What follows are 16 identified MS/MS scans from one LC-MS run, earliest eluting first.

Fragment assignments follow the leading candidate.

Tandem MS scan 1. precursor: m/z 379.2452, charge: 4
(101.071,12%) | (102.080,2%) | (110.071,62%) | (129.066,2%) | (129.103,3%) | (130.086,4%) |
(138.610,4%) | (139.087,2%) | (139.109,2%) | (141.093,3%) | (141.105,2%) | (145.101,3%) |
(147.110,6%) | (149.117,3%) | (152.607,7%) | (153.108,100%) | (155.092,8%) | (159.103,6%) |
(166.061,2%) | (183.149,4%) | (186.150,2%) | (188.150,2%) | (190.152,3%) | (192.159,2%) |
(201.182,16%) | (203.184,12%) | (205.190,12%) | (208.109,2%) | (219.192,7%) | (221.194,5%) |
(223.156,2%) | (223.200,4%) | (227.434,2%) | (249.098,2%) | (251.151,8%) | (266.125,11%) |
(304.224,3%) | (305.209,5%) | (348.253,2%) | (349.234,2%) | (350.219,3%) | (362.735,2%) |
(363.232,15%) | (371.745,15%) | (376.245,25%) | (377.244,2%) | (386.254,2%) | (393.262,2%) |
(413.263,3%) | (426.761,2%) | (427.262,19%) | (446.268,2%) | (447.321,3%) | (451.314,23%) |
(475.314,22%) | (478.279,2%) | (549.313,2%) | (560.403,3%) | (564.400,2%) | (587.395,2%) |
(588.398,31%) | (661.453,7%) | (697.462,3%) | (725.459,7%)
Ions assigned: Q immonium 101.071, H immonium 110.071, int LH-CO 223.156, int LH 251.151, int HQ 266.125, whole tag 305.209, a1 348.253, int VLH 350.219, b4++ 363.232, b1 376.245, b5++ 427.262, a2 447.321, y1 451.314, b2 475.314, a3 560.403, y2 564.400, b3 588.398, y3 661.453, a4 697.462, b4 725.459
Peptide: [iTRAQ8plex]-AVLHQPLK[iTRAQ8plex]
Assignment confidence: 99%
Modifications: an iTRAQ 8-plex tag on the N-terminus and an iTRAQ 8-plex tag on K8 | Formula: C56[13C]14H120N18[15N]2O16 | Theoretical neutral mass: 1512.9602 Da | Precursor error: -5.6 ppm | Observed mass: 1512.952 Da

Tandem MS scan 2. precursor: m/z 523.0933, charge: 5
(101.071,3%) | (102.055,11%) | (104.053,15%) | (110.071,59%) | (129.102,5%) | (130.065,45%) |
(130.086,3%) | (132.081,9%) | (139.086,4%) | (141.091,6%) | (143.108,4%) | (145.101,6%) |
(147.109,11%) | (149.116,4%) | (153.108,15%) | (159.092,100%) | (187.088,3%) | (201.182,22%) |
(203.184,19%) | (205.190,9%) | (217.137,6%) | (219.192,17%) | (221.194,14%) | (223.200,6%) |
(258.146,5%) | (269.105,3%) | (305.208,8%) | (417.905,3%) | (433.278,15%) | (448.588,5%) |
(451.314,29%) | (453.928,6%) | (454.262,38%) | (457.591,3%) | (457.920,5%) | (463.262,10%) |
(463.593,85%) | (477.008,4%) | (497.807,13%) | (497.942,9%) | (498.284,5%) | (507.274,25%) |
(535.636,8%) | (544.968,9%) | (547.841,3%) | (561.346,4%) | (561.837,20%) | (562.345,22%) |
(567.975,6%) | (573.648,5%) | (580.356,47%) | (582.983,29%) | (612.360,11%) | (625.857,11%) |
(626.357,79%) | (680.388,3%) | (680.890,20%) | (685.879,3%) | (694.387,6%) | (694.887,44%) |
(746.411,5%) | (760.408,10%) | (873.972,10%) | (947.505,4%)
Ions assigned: Q immonium 101.071, E immonium 102.055, M immonium 104.053, H immonium 110.071, W immonium 159.092, int HM 269.105, y1 451.314, b6+++ 463.593, b3++ 497.807, b7+++ 507.274, b8+++ 544.968, b4++ 561.837, y2-H2O 562.345, y2 580.356, b9+++ 582.983, b5++ 626.357, b6-H2O++ 685.879, b6++ 694.887, b7++ 760.408, b9++ 873.972
Peptide: [iTRAQ8plex]-QK[iTRAQ8plex]EQEHMINWVEK[iTRAQ8plex]
Assignment confidence: 99%
Modifications: an iTRAQ 8-plex tag on the N-terminus, an iTRAQ 8-plex tag on K2 and an iTRAQ 8-plex tag on K13 | Formula: C95[13C]21H187N30[15N]3O32S | Theoretical neutral mass: 2610.4356 Da | Precursor error: -2.1 ppm | Observed mass: 2610.430 Da

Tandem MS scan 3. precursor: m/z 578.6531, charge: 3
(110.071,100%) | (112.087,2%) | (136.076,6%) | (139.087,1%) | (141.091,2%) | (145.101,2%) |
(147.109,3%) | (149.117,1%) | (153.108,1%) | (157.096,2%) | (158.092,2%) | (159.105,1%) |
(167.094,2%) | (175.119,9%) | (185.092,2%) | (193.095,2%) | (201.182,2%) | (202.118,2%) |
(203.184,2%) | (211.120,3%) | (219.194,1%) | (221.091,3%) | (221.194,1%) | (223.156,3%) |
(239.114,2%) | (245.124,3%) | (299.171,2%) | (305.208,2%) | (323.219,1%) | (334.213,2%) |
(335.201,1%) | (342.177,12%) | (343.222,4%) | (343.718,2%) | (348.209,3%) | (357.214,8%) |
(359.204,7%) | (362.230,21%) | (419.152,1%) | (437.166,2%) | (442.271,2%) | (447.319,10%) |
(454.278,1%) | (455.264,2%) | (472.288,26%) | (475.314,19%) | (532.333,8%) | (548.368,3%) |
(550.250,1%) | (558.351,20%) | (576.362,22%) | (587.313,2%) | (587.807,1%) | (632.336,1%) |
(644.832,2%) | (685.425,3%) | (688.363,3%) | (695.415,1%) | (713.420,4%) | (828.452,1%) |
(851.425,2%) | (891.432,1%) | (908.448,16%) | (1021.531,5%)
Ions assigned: H immonium 110.071, R-NH3 immonium 112.087, Y immonium 136.076, int PS-CO 157.096, y1-NH3 158.092, y1 175.119, int PS 185.092, int TH-CO 211.120, int GY 221.091, int TH 239.114, y2-NH3 245.124, y3-NH3 342.177, b4-H2O++ 348.209, b4++ 357.214, y3 359.204, b1 362.230, int GYTD 437.166, b6++ 442.271, a2 447.319, y4-H2O 454.278, y4-NH3 455.264, y4 472.288, b2 475.314, a3 548.368, b3-H2O 558.351, b3 576.362, y5 587.313, a4 685.425, y6 688.363, b4-H2O 695.415, b4 713.420, y7 851.425, y8 908.448, y9 1021.531
Peptide: [iTRAQ8plex]-GITHIGYTDLPSR
Assignment confidence: 99%
Modifications: an iTRAQ 8-plex tag on the N-terminus | Formula: C70[13C]7H124N21[15N]O23 | Theoretical neutral mass: 1732.9415 Da | Precursor error: -2.3 ppm | Observed mass: 1732.937 Da

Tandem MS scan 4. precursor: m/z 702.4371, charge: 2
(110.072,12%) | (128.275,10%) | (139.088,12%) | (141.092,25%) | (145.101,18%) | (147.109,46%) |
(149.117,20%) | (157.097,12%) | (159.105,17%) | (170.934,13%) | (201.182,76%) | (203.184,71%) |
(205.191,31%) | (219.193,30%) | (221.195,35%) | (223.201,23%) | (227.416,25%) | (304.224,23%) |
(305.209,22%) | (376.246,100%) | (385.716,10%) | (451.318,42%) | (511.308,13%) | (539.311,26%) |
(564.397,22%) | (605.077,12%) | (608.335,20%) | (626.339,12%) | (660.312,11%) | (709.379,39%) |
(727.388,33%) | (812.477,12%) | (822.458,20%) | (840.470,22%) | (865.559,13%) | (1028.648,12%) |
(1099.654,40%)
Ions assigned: whole tag 305.209, b1 376.246, y1 451.318, a2 511.308, b2 539.311, y2 564.397, b3-H2O 608.335, b3 626.339, b4-H2O 709.379, b4 727.388, a5 812.477, b5-H2O 822.458, b5 840.470, y5 865.559
Peptide: [iTRAQ8plex]-AYSTLIK[iTRAQ8plex]
Assignment confidence: 99%
Modifications: an iTRAQ 8-plex tag on the N-terminus and an iTRAQ 8-plex tag on K7 | Formula: C51[13C]14H110N14[15N]2O17 | Theoretical neutral mass: 1402.8645 Da | Precursor error: -3.5 ppm | Observed mass: 1402.860 Da

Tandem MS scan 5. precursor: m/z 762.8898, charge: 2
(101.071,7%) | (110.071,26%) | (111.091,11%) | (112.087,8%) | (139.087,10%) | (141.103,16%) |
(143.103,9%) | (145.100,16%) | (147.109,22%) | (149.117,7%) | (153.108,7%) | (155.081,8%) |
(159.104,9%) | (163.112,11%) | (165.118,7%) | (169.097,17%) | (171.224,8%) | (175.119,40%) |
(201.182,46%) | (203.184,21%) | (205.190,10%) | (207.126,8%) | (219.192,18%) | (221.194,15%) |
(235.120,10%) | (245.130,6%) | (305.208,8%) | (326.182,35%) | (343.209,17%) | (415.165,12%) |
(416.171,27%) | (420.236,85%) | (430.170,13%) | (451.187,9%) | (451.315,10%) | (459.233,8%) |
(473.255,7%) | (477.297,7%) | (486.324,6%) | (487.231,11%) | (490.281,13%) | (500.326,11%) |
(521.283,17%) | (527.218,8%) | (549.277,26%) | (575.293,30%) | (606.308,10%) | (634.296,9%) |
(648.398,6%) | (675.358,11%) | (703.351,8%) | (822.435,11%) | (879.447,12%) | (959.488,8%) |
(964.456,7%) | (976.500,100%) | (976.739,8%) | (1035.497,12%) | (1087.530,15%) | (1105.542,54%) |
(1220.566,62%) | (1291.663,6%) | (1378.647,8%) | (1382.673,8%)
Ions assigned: R-NH3 immonium 112.087, int PA-CO 141.103, int PG 155.081, int PA 169.097, y1 175.119, int FP 245.130, y3-NH3 326.182, y3 343.209, b1 420.236, y4-NH3 473.255, int PGFGGA 487.231, y4 490.281, a2 521.283, b2 549.277, y7 675.358, b4 703.351, y8 822.435, y9 879.447, y10-NH3 959.488, b7 964.456, y10 976.500, b8 1035.497, y11-H2O 1087.530, y11 1105.542
Peptide: [iTRAQ8plex]-DEPGFGGAFPAR
Assignment confidence: 99%
Modifications: an iTRAQ 8-plex tag on the N-terminus | Formula: C62[13C]7H101N18[15N]O20 | Theoretical neutral mass: 1523.7675 Da | Precursor error: -1.6 ppm | Observed mass: 1523.765 Da

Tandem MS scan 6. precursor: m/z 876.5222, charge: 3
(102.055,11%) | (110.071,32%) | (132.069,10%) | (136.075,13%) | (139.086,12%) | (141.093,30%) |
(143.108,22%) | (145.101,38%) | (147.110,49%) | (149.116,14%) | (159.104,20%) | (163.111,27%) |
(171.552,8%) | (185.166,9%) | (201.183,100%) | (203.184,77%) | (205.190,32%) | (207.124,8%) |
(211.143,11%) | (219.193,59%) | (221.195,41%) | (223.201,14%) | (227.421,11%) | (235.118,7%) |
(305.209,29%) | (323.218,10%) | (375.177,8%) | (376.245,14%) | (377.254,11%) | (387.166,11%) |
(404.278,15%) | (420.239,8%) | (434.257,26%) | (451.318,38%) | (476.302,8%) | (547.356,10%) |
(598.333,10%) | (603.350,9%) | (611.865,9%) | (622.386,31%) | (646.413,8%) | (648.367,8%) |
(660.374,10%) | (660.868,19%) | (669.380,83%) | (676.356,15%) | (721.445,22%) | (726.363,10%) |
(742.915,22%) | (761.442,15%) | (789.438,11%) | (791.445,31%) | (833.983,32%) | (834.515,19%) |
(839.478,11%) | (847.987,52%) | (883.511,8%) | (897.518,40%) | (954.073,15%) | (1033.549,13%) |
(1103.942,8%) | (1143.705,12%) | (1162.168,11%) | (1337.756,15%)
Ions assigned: whole tag 305.209, b1 404.278, y1 451.318, b3++ 476.302, b5-NH3++ 603.350, b5++ 611.865, y3 622.386, b6-H2O++ 660.374, b6-NH3++ 660.868, b6++ 669.380, y4 721.445, b7++ 742.915, b8++ 791.445, y5 834.515, b9-NH3++ 839.478, b9++ 847.987, b10++ 897.518, b11++ 954.073, b6 1337.756
Peptide: [iTRAQ8plex]-VK[iTRAQ8plex]DRDDFPIVLVGNK[iTRAQ8plex]
Assignment confidence: 99%
Modifications: an iTRAQ 8-plex tag on the N-terminus, an iTRAQ 8-plex tag on K2 and an iTRAQ 8-plex tag on K15 | Formula: C98[13C]21H199N30[15N]3O32 | Theoretical neutral mass: 2626.5574 Da | Precursor error: -4.8 ppm | Observed mass: 2626.545 Da

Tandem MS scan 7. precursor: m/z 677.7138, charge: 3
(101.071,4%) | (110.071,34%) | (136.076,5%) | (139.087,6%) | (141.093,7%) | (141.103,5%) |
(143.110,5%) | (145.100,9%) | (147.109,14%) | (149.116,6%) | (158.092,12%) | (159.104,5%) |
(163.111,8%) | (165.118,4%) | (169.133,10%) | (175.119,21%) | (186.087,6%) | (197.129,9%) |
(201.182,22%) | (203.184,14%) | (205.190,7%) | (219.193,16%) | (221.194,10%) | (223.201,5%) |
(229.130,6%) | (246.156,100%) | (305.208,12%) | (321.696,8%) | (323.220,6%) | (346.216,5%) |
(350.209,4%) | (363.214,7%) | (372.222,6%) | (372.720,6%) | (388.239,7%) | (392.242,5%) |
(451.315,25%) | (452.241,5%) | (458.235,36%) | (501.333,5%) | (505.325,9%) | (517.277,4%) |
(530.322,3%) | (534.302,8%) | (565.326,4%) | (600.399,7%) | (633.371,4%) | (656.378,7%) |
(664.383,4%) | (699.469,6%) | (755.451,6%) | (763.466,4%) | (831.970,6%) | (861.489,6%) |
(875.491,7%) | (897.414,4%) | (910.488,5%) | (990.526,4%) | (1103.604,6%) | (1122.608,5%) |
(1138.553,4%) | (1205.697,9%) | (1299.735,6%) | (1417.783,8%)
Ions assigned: Q immonium 101.071, y1-NH3 158.092, y1 175.119, y2-NH3 229.130, y2 246.156, b1 452.241, y4 458.235, b2-CH4SO 501.333, b2 565.326, b3-CH4SO 600.399, precursor-CH4SO+++ 656.378, b4-CH4SO 699.469, b4 763.466, y8-NH3 897.414, y10-NH3 1138.553
Peptide: [iTRAQ8plex]-M[Oxidation]LVVLLQANRDPDAR
Assignment confidence: 90%
Modifications: an iTRAQ 8-plex tag on the N-terminus and oxidation on M1 | Formula: C80[13C]7H151N26[15N]O26S | Theoretical neutral mass: 2030.1249 Da | Precursor error: -2.6 ppm | Observed mass: 2030.120 Da

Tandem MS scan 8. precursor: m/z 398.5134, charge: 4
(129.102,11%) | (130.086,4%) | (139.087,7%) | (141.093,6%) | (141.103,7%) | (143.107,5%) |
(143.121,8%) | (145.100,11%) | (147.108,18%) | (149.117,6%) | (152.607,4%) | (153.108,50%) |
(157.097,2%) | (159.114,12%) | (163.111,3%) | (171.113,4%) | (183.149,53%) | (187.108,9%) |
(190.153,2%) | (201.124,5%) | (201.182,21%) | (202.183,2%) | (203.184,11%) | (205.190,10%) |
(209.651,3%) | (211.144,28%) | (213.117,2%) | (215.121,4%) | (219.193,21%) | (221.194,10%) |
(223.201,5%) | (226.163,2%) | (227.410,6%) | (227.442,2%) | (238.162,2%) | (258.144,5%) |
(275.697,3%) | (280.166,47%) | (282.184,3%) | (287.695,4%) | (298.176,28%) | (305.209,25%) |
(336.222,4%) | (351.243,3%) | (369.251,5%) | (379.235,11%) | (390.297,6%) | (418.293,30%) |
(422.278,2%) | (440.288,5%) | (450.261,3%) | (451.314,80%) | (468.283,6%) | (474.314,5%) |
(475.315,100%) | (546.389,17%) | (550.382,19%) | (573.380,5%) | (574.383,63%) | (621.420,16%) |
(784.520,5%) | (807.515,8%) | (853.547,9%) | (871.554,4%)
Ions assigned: int GV-CO 129.102, int GV 157.097, int VA 171.113, int PL-CO 183.149, int SV 187.108, int LS 201.124, int PL 211.144, y1++ 226.163, int SVA 258.144, y2++ 275.697, int PLS-H2O 280.166, int PLS 298.176, whole tag 305.209, a1 390.297, b1 418.293, y1 451.314, b2 475.315, a3 546.389, y2 550.382, b3 574.383, y3 621.420, b5 784.520, y5 807.515, b6-H2O 853.547, b6 871.554
Peptide: [iTRAQ8plex]-IGVPLSVAVK[iTRAQ8plex]
Assignment confidence: 99%
Modifications: an iTRAQ 8-plex tag on the N-terminus and an iTRAQ 8-plex tag on K10 | Formula: C60[13C]14H131N17[15N]2O18 | Theoretical neutral mass: 1590.0330 Da | Precursor error: -5.3 ppm | Observed mass: 1590.024 Da

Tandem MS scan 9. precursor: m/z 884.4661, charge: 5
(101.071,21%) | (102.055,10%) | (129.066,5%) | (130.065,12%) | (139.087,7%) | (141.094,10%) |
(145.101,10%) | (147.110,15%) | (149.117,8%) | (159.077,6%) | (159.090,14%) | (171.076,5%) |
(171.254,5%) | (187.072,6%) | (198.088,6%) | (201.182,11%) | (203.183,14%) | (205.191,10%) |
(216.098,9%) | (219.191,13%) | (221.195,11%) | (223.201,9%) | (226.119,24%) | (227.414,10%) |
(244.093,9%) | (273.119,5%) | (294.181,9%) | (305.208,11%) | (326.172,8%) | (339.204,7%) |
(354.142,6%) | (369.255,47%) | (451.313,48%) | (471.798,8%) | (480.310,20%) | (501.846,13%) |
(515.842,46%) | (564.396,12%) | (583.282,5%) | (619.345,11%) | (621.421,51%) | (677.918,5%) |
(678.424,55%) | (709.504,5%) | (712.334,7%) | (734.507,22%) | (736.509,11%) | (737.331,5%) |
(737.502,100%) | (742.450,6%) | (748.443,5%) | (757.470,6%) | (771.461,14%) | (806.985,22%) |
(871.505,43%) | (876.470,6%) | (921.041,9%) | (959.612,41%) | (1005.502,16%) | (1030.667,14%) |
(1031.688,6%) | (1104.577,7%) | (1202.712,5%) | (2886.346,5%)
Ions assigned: Q immonium 101.071, E immonium 102.055, int SA 159.077, W immonium 159.090, int QS 216.098, int PQ 226.119, int DQ 244.093, int SQG 273.119, int PPV 294.181, whole tag 305.208, b1++ 369.255, y1 451.313, y6-NH3++ 471.798, y6++ 480.310, b4++ 515.842, y2 564.396, int PLDWA 583.282, y3 621.421, b7++ 678.424, a1 709.504, y4 734.507, b1 737.502, b8++ 771.461, b9++ 806.985, b10++ 871.505, b11++ 921.041, y6 959.612, b4 1030.667, y8 1202.712
Peptide: [iTRAQ8plex]-K[iTRAQ8plex]PPVPLDWAEVQSQGEETSASDQQNEPQLGLK[iTRAQ8plex]
Assignment confidence: 90%
Modifications: an iTRAQ 8-plex tag on the N-terminus, an iTRAQ 8-plex tag on K1 and an iTRAQ 8-plex tag on K32 | Formula: C172[13C]21H309N50[15N]3O64 | Theoretical neutral mass: 4417.3170 Da | Precursor error: -5.2 ppm | Observed mass: 4417.294 Da

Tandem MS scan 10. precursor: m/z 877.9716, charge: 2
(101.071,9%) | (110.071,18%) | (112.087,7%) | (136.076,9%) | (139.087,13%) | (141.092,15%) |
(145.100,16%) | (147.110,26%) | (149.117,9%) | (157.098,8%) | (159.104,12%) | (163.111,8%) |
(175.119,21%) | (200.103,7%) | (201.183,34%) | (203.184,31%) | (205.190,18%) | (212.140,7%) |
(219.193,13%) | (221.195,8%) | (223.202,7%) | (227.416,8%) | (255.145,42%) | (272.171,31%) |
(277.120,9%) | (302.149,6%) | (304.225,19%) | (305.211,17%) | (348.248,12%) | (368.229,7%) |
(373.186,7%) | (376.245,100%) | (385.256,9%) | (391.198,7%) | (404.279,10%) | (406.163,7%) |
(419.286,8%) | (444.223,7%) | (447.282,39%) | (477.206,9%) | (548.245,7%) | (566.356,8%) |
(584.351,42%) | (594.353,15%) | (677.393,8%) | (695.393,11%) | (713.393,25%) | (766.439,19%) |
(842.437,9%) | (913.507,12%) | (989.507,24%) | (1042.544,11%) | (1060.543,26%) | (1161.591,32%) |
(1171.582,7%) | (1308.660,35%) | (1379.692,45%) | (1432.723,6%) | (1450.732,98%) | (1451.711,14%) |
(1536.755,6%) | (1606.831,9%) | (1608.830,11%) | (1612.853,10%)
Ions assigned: Q immonium 101.071, R-NH3 immonium 112.087, y1 175.119, int AQ 200.103, y2-NH3 255.145, y2 272.171, int FE 277.120, whole tag 305.211, y3-NH3 368.229, b1 376.245, y3 385.256, int AFTA 391.198, int FEE 406.163, a2 419.286, b2 447.282, a3 566.356, y5 584.351, b3 594.353, b4-H2O 677.393, y6 713.393, b5 766.439, y7 842.437, b6 913.507, y8 989.507, b7 1042.544, y9 1060.543, y10 1161.591, b8 1171.582, y11 1308.660, y12 1379.692
Peptide: [iTRAQ8plex]-AAFTAFEEAQLPR
Assignment confidence: 99%
Modifications: an iTRAQ 8-plex tag on the N-terminus | Formula: C73[13C]7H123N20[15N]O23 | Theoretical neutral mass: 1753.9306 Da | Precursor error: -1.1 ppm | Observed mass: 1753.929 Da

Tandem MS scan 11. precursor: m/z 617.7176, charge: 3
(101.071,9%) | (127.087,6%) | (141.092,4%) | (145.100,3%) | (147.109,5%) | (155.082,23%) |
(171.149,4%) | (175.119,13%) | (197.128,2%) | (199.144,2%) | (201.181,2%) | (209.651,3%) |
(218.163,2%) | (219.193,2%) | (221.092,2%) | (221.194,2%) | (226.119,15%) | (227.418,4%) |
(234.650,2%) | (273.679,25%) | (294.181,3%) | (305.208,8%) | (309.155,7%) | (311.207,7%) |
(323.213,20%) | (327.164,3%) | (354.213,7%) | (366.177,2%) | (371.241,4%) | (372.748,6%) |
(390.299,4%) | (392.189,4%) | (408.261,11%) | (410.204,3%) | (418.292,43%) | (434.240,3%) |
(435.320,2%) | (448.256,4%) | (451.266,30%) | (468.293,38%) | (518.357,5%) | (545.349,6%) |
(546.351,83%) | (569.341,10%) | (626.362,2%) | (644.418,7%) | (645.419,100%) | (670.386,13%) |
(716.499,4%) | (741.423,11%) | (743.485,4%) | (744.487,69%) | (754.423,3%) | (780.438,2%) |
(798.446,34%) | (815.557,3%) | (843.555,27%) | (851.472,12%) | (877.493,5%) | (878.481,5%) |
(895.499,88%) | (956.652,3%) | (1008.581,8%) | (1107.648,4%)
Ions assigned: Q immonium 101.071, int PG-CO 127.087, int PG 155.082, int VV-CO 171.149, y1 175.119, int PV 197.128, int VV 199.144, int PGA 226.119, y4++ 234.650, int PPV 294.181, int PGAT 327.164, y3-NH3 354.213, y3 371.241, a1 390.299, b1 418.292, y9++ 448.256, y4-NH3 451.266, y4 468.293, a2 518.357, b2 546.351, y5 569.341, b3 645.419, y6 670.386, a4 716.499, y7 741.423, b4 744.487, y8-H2O 780.438, y8 798.446, b5 843.555, y9-H2O 877.493, y9-NH3 878.481, y9 895.499, b6 956.652, y10 1008.581, y11 1107.648
Peptide: [iTRAQ8plex]-IQVVVLPGATTPPVR
Assignment confidence: 99%
Modifications: an iTRAQ 8-plex tag on the N-terminus | Formula: C78[13C]7H147N22[15N]O22 | Theoretical neutral mass: 1850.1296 Da | Precursor error: +0.7 ppm | Observed mass: 1850.131 Da

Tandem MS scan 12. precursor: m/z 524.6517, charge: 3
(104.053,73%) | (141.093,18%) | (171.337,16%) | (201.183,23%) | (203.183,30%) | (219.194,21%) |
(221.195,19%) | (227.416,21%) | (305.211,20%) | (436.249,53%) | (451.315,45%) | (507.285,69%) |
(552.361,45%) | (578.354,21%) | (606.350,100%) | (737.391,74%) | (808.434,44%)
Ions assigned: M immonium 104.053, whole tag 305.211, b1 436.249, y1 451.315, b2 507.285, y2 552.361, a3 578.354, b3 606.350, b4 737.391, b5 808.434
Peptide: [iTRAQ8plex]-MAVMALVTK[iTRAQ8plex]
Assignment confidence: 99%
Modifications: an iTRAQ 8-plex tag on the N-terminus and an iTRAQ 8-plex tag on K9 | Formula: C56[13C]14H126N16[15N]2O17S2 | Theoretical neutral mass: 1570.9400 Da | Precursor error: -4.3 ppm | Observed mass: 1570.933 Da

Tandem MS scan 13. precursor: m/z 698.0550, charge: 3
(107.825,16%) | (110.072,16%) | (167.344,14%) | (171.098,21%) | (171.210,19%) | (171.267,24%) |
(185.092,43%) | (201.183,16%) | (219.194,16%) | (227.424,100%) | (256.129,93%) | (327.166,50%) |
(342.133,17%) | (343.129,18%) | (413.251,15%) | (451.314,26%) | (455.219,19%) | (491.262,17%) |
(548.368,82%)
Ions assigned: b2 185.092, b3 256.129, b4 327.166, y1 451.314, b6 455.219, y2 548.368
Peptide: [Acetyl]-AAAAAGPGAPLSPDELLPK[iTRAQ8plex]
Assignment confidence: 90%
Modifications: acetylation on the N-terminus and an iTRAQ 8-plex tag on K19 | Formula: C87[13C]7H154N23[15N]O29 | Theoretical neutral mass: 2091.1519 Da | Precursor error: -4.2 ppm | Observed mass: 2091.143 Da

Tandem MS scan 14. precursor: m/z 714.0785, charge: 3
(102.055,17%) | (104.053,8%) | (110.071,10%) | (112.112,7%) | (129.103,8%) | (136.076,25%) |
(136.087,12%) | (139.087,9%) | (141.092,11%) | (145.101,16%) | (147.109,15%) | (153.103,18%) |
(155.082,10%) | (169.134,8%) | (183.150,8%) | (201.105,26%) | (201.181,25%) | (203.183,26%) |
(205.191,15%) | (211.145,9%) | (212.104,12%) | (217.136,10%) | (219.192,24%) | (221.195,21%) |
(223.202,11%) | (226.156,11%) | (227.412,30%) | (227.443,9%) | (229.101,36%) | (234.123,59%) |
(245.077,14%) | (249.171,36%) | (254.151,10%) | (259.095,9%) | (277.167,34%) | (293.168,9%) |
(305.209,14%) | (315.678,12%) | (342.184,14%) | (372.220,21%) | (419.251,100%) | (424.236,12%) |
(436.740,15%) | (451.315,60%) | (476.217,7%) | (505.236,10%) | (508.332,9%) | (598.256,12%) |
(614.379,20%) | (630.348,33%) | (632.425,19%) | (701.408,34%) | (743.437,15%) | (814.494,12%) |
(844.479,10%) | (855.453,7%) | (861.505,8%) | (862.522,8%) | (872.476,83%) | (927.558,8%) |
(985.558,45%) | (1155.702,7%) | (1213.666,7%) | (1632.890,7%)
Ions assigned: E immonium 102.055, M immonium 104.053, Y immonium 136.076, whole tag 305.209, int LPM 342.184, b1 419.251, y1 451.315, y2 614.379, b3 630.348, y3 701.408, b4 743.437, y4 814.494, a5 844.479, b5-NH3 855.453, y12++ 861.505, b5 872.476, b6 985.558, b8 1213.666
Peptide: [iTRAQ8plex]-NPNLELPMLLSYK[iTRAQ8plex]
Assignment confidence: 99%
Modifications: an iTRAQ 8-plex tag on the N-terminus and an iTRAQ 8-plex tag on K13 | Formula: C84[13C]14H162N22[15N]2O26S | Theoretical neutral mass: 2139.2223 Da | Precursor error: -4.0 ppm | Observed mass: 2139.214 Da

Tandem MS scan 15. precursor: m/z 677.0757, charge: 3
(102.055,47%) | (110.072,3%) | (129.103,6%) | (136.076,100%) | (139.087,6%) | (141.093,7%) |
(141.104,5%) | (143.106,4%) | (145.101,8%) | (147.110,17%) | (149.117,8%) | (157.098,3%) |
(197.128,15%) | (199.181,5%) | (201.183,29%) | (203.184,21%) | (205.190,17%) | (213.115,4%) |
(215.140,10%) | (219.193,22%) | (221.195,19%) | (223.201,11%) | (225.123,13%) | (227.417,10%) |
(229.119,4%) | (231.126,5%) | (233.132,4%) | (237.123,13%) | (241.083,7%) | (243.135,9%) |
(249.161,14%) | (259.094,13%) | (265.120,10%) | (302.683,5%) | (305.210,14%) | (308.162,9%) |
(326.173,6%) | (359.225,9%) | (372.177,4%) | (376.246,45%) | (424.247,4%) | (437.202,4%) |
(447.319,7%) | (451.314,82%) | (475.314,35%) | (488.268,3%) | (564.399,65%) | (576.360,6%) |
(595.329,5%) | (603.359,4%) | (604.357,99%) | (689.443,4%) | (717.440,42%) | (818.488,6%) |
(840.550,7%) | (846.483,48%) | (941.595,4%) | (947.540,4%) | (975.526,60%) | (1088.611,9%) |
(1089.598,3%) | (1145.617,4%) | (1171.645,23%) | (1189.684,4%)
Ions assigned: E immonium 102.055, Y immonium 136.076, int LT-H2O 197.128, int LT 215.140, int EI-H2O 225.123, int VE 229.119, int EI 243.135, whole tag 305.210, int EIE 372.177, b1 376.246, a2 447.319, y1 451.314, b2 475.314, y2 564.399, a3 576.360, b3 604.357, a4 689.443, b4 717.440, y11-H2O++ 818.488, y4 840.550, b5 846.483, y5 941.595, b6 975.526, b7 1088.611, b8-H2O 1171.645
Peptide: [iTRAQ8plex]-AVEIEELTYIIK[iTRAQ8plex]
Assignment confidence: 90%
Modifications: an iTRAQ 8-plex tag on the N-terminus and an iTRAQ 8-plex tag on K12 | Formula: C80[13C]14H157N19[15N]2O27 | Theoretical neutral mass: 2028.1968 Da | Precursor error: +4.2 ppm | Observed mass: 2028.205 Da

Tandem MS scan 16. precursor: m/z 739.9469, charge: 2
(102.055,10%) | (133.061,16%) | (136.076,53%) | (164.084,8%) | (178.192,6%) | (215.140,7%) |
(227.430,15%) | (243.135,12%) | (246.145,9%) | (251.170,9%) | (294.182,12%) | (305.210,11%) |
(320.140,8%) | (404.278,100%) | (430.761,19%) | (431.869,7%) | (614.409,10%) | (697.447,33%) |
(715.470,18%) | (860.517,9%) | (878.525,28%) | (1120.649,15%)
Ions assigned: E immonium 102.055, y1 133.061, Y immonium 136.076, int IT 215.140, int LE 243.135, y2 246.145, whole tag 305.210, b1 404.278, b3 614.409, b4-H2O 697.447, b4 715.470, b5-H2O 860.517, b5 878.525, b7 1120.649
Peptide: [iTRAQ8plex]-VPITYLELLN
Assignment confidence: 90%
Modifications: an iTRAQ 8-plex tag on the N-terminus | Formula: C63[13C]7H115N14[15N]O19 | Theoretical neutral mass: 1477.8699 Da | Precursor error: +6.3 ppm | Observed mass: 1477.879 Da

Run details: Species sampled: Capra hircus. The study compares ovarian protein abundance between prepubertal and pubertal goats of an indigenous breed to find proteins linked to puberty onset. Left ovaries from three prepubertal and three pubertal goats were labelled with iTRAQ, pooled and analysed together by LC-MS/MS. Recorded for this sample: strain: Anhui white goat; material: ovary; itraq mix: prepubertal and pubertal ovaries. The sample was digested using trypsin. Instrument used: Q Exactive HF.